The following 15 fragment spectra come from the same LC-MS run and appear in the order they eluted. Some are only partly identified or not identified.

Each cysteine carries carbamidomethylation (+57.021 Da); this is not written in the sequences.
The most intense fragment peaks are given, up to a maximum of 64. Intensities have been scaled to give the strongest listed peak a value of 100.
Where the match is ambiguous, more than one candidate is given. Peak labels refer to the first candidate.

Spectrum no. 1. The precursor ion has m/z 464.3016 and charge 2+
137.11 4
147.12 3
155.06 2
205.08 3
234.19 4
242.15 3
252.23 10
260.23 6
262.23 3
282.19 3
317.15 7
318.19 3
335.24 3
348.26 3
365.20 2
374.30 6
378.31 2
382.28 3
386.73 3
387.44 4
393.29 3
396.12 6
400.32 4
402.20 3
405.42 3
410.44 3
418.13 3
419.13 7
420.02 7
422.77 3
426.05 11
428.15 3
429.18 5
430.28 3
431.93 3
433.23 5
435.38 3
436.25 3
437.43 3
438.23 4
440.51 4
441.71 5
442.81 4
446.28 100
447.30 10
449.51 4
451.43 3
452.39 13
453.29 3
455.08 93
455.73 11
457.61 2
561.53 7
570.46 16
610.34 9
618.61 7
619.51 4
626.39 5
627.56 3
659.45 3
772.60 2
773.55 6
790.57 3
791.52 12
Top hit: none found

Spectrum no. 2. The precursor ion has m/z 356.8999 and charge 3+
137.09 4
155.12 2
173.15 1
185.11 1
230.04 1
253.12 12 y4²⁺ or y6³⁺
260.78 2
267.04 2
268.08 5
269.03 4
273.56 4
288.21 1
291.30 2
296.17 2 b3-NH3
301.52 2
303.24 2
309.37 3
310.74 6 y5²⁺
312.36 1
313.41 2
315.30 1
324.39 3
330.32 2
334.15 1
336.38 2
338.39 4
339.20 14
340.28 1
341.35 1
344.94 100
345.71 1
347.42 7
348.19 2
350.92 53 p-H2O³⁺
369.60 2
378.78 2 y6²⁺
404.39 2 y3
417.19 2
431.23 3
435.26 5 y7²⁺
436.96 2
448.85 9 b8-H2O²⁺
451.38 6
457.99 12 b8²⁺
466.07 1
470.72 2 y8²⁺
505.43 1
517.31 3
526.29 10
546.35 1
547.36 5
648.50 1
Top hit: QAIK[Label:13C(6)15N(2)]DTIK[Label:13C(6)15N(2)]K[Label:13C(6)15N(2)] (confidence 99%)
PTMs: a heavy SILAC label on K4, a heavy SILAC label on K8 and a heavy SILAC label on K9; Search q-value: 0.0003; Organism: Staphylococcus aureus

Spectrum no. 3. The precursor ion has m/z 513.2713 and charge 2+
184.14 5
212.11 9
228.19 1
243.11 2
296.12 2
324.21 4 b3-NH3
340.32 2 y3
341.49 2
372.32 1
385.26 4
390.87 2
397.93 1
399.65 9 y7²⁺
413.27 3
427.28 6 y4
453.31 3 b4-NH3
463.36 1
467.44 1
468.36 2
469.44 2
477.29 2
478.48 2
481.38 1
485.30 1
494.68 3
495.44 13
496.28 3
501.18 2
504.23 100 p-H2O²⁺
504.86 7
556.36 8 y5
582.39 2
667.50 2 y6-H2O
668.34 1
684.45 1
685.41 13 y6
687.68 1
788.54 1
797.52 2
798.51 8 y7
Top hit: QVIEESGQK[Label:13C(6)15N(2)] (confidence 99%)
PTMs: a heavy SILAC label on K9; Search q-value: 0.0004; Organism: Staphylococcus aureus

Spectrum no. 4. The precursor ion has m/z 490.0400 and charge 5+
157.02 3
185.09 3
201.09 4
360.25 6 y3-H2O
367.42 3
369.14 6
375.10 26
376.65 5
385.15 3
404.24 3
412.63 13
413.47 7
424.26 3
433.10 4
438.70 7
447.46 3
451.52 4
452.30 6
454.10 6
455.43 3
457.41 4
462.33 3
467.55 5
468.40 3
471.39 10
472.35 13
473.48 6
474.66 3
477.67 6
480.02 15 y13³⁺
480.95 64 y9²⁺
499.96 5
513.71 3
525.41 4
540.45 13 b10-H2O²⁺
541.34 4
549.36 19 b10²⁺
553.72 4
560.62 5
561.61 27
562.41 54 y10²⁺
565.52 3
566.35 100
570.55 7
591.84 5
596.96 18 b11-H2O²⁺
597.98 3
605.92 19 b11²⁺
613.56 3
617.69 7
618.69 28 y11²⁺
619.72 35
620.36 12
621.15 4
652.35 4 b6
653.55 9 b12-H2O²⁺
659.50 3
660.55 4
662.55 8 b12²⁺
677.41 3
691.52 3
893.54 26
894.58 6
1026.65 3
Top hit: AIVAHCEDNSLIYGGAMHEGK[Label:13C(6)15N(2)]R[Label:13C(6)15N(4)] (confidence 90%)
PTMs: a heavy SILAC label on K21 and a heavy SILAC label on R22; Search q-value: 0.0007; Organism: Staphylococcus aureus

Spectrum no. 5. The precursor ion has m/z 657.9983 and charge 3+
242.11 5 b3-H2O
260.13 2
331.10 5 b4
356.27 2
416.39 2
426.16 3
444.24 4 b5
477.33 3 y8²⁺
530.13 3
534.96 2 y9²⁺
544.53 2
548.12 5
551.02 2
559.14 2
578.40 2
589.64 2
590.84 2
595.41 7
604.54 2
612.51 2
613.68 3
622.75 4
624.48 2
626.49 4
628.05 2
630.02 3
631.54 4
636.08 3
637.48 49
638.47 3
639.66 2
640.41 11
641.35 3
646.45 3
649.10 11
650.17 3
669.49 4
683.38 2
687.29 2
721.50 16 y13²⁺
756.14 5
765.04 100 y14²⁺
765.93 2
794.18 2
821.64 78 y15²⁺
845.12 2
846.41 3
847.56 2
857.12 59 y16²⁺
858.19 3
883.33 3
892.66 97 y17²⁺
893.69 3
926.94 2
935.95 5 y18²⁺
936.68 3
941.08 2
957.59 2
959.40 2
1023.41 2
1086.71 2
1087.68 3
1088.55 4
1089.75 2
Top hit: TSAAISNTASDVK[Label:13C(6)15N(2)]EYVGDK[Label:13C(6)15N(2)] (confidence 99%)
PTMs: a heavy SILAC label on K13 and a heavy SILAC label on K19; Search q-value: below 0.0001; Organism: Staphylococcus aureus

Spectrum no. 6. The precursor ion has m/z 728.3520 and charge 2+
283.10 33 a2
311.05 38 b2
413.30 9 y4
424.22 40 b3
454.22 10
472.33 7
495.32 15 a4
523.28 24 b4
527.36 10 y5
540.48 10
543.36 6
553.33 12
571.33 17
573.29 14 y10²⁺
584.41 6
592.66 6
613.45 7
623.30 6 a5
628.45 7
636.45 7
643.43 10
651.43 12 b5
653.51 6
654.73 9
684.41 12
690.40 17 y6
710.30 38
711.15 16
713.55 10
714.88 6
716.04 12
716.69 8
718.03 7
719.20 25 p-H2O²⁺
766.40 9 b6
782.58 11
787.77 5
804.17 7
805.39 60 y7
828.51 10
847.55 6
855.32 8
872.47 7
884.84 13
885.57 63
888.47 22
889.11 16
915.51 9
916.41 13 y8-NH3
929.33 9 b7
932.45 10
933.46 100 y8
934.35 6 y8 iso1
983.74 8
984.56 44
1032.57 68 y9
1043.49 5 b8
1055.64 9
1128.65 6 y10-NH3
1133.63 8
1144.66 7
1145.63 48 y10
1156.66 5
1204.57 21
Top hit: FYLVQDYNSGNK[Label:13C(6)15N(2)] (confidence 99%)
PTMs: a heavy SILAC label on K12; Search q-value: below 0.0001

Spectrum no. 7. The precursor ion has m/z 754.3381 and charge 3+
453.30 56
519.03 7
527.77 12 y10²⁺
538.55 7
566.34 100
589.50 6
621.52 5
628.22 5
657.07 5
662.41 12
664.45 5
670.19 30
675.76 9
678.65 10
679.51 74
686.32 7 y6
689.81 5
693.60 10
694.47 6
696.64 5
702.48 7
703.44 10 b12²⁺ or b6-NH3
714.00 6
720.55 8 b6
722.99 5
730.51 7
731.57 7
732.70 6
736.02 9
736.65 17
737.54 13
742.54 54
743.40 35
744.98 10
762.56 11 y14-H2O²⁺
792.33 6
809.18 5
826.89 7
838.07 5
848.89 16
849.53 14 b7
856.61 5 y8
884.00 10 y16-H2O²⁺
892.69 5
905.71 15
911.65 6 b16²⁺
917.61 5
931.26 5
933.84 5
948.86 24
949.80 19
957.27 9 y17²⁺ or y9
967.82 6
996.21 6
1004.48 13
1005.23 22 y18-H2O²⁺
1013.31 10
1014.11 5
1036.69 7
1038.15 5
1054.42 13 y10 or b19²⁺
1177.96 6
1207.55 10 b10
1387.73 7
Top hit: AYLENEEEDNPTIGDMIGDK[Label:13C(6)15N(2)] (confidence 90%)
PTMs: a heavy SILAC label on K20; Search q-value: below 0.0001; Organism: Staphylococcus aureus

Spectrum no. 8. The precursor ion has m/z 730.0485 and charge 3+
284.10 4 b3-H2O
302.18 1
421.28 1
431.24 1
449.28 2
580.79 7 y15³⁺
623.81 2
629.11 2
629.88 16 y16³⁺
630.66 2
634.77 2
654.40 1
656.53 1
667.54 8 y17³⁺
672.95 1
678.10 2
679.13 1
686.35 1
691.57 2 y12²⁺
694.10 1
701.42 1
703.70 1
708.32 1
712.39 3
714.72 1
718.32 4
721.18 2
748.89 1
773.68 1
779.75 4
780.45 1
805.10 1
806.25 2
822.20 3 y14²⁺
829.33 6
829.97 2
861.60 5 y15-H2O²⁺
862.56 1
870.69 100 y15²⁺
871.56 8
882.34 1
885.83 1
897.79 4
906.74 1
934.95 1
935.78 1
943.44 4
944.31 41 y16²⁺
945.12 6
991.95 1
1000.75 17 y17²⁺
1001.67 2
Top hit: STIFPNFIGHTFAVYDGR[Label:13C(6)15N(4)]K[Label:13C(6)15N(2)] (confidence 90%)
PTMs: a heavy SILAC label on R18 and a heavy SILAC label on K19; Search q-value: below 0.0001; Organism: Staphylococcus aureus

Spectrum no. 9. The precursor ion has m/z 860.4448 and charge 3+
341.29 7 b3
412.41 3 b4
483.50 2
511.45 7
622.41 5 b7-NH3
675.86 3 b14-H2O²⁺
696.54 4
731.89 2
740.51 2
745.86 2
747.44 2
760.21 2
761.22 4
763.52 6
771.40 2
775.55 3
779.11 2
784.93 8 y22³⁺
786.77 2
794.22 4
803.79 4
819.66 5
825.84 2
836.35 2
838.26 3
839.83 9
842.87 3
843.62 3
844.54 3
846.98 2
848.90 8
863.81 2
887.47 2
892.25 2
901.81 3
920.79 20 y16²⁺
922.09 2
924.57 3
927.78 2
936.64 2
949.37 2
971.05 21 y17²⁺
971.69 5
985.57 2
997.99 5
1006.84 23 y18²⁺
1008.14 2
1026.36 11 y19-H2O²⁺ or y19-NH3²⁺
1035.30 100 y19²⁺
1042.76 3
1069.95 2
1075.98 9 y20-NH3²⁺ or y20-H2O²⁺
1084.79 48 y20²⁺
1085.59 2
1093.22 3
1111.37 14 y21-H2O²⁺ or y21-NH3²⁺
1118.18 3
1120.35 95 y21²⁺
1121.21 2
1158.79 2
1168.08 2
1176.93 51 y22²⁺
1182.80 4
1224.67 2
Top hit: NLIAVGATPLAMTDCLNYGSPEK[Label:13C(6)15N(2)]K[Label:13C(6)15N(2)] (confidence 90%)
PTMs: a heavy SILAC label on K23 and a heavy SILAC label on K24; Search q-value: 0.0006; Organism: Staphylococcus aureus

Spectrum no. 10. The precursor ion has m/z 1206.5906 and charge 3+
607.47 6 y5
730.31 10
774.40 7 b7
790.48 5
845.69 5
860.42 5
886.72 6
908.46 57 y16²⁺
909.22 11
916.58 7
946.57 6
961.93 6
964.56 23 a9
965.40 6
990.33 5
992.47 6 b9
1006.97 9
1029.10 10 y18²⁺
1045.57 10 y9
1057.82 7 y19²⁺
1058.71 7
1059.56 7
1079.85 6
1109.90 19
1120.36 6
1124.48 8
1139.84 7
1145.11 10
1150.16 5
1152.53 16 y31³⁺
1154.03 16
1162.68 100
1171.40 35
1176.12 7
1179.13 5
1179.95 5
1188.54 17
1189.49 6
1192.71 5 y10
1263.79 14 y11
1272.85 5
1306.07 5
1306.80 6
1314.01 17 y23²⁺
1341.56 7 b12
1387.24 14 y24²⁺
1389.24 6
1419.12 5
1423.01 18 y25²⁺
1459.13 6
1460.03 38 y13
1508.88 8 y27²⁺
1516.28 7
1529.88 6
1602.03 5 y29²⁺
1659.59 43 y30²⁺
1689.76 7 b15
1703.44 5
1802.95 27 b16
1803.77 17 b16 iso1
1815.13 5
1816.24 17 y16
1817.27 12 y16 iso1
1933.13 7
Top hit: YHDADATAFGYEYGQIPQMPVAFQSSK[Label:13C(6)15N(2)]PLIEK[Label:13C(6)15N(2)] (confidence 99%)
PTMs: a heavy SILAC label on K27 and a heavy SILAC label on K32; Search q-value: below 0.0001; Organism: Staphylococcus aureus

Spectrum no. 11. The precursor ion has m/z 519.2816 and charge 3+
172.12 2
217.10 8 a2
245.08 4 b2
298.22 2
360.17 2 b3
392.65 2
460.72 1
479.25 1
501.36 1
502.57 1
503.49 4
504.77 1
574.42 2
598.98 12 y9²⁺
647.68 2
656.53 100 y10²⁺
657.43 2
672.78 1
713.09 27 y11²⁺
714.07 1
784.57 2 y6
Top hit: MLDFEK[Label:13C(6)15N(2)]PLFEIR[Label:13C(6)15N(4)] (confidence 99%)
PTMs: a heavy SILAC label on K6 and a heavy SILAC label on R12; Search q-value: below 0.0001; Organism: Staphylococcus aureus

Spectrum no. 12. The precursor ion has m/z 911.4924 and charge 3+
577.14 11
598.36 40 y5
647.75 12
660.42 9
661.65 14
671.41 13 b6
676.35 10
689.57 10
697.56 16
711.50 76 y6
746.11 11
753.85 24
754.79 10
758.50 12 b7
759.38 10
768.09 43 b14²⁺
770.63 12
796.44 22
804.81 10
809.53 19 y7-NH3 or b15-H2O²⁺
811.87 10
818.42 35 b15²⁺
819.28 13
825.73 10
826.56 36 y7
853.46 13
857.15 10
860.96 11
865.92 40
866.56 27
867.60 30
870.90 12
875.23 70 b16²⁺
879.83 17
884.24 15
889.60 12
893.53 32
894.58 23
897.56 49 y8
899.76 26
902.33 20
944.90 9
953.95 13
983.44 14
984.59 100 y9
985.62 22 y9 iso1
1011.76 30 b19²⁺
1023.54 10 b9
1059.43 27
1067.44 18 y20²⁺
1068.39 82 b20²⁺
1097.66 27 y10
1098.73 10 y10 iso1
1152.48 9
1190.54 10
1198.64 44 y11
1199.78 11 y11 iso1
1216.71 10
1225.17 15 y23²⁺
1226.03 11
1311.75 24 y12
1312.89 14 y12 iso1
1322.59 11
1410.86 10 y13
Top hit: K[Label:13C(6)15N(2)]FNSDASK[Label:13C(6)15N(2)]EEGIVLTISADLPFAQK[Label:13C(6)15N(2)] (confidence 99%)
PTMs: a heavy SILAC label on K1, a heavy SILAC label on K8 and a heavy SILAC label on K25; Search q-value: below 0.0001; Organism: Staphylococcus aureus

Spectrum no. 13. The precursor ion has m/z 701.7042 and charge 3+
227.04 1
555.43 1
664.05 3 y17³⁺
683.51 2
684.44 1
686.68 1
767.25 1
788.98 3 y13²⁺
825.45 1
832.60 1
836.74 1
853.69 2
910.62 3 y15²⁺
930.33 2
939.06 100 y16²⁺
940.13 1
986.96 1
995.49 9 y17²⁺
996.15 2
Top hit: IIGNEFVYVFDDEASK[Label:13C(6)15N(2)]LK[Label:13C(6)15N(2)] (confidence 90%)
PTMs: a heavy SILAC label on K16 and a heavy SILAC label on K18; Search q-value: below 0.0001; Organism: Staphylococcus aureus

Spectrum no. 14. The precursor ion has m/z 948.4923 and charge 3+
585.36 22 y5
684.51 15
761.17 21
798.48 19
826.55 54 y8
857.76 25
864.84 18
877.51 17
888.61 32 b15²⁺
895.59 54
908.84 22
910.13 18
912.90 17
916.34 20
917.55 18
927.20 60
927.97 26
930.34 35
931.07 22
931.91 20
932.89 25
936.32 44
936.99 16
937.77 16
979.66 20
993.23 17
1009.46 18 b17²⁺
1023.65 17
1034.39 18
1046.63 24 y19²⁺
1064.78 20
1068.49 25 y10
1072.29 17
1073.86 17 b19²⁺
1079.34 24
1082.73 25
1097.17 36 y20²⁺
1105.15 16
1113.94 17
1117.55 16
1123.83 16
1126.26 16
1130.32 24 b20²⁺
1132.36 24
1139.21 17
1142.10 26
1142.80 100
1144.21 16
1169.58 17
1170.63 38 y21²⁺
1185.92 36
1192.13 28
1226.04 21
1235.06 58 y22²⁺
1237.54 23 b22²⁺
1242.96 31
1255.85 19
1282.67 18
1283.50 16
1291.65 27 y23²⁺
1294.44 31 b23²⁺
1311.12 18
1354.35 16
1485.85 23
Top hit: FNIEFTTVDTTK[Label:13C(6)15N(2)]LEQIEGAIQSNTK[Label:13C(6)15N(2)] (confidence 90%)
PTMs: a heavy SILAC label on K12 and a heavy SILAC label on K25; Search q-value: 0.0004; Organism: Staphylococcus aureus

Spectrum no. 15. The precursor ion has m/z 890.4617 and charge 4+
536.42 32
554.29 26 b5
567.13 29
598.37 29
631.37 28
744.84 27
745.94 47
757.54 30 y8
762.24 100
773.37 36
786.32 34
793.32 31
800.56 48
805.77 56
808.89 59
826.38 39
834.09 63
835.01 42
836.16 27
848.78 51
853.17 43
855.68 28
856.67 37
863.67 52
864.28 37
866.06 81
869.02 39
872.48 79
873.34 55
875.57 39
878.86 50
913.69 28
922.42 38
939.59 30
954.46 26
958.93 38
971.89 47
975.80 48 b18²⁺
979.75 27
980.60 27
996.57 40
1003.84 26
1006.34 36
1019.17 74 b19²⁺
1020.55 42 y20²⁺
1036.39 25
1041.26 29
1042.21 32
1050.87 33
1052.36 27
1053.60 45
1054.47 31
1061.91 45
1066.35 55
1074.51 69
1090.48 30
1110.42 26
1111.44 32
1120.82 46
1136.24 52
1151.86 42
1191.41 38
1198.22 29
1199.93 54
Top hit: QVDPNK[Label:13C(6)15N(2)]FLIGIGQTEMAVSPVNQDIVSMGANAAK[Label:13C(6)15N(2)] (confidence 40%)

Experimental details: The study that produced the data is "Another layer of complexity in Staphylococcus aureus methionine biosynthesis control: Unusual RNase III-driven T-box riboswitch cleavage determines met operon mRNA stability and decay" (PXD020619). Species: Staphylococcus aureus subsp. aureus str. Newman. Protein digestion was performed with trypsin. Fragmented using CID. Fragments were measured at unit resolution, so match them within 0.5 m/z.